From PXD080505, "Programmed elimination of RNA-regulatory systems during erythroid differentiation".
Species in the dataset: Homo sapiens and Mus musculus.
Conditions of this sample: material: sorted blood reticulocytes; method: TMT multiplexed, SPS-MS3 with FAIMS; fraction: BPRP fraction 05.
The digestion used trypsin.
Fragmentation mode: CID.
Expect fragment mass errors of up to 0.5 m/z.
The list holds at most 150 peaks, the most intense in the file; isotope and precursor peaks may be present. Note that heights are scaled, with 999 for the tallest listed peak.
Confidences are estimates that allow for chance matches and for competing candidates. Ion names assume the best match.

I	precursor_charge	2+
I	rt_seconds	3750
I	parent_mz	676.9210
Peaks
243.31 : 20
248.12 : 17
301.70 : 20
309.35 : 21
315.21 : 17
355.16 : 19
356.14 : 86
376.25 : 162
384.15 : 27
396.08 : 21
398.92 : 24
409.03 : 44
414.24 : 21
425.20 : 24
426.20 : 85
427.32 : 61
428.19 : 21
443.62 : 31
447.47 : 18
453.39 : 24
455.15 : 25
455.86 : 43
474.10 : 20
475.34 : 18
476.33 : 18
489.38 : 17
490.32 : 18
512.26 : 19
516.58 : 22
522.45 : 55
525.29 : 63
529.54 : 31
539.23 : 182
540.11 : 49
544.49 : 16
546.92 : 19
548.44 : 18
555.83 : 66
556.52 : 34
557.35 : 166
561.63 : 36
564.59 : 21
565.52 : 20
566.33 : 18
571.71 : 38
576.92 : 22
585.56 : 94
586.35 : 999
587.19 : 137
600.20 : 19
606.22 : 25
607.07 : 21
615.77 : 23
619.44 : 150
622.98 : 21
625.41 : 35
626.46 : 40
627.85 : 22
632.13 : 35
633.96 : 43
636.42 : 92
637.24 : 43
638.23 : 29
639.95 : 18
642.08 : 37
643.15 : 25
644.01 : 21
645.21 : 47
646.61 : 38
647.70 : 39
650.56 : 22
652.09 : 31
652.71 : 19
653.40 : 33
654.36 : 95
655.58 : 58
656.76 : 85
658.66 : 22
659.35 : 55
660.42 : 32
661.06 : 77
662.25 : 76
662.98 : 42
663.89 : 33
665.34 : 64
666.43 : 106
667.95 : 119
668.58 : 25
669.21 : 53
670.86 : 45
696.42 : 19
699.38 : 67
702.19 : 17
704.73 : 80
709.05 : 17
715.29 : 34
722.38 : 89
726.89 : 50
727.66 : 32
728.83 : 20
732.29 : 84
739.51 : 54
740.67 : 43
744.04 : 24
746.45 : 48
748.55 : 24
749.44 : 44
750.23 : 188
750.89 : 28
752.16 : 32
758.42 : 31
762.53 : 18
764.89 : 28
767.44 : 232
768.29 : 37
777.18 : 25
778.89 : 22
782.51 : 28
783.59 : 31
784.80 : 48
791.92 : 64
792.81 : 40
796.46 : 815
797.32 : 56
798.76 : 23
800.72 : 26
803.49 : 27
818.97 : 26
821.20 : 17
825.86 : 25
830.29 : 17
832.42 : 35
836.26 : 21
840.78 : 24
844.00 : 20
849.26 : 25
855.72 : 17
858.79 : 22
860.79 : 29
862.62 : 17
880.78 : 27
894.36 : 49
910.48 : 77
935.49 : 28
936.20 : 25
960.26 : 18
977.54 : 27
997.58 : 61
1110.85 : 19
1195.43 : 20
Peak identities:
- y1 +K(tmt), 376.25
- y3 +PI, 586.35
- y4 +I, 699.38
- y5 +P, 796.46
- y6 +N, 910.48
- y7 +S, 997.58
- b3 +LEI, 356.14
- b5 +SN, 557.35
- b6 +P, 654.36
- b7 +I, 767.44
- b9 +PI, 977.54
- b4-H2O, 425.20
- b4-NH3, 426.20
- b5-H2O, 539.23
- b6-H2O, 636.42
- b7-H2O, 749.44
- b7-NH3, 750.23
- parent-H2O++, 667.95
- y3 isotope, 587.19
- b7 isotope, 768.29
- y5 isotope, 797.32
ID: LEISNPIPIK(tmt)
Confidence: 0.99
Other possibilities: -
Elemental formula: C60[13C]4H110N13[15N]O17
Theoretical neutral mass: 1351.8278 Da
Measured neutral mass: 1351.827 Da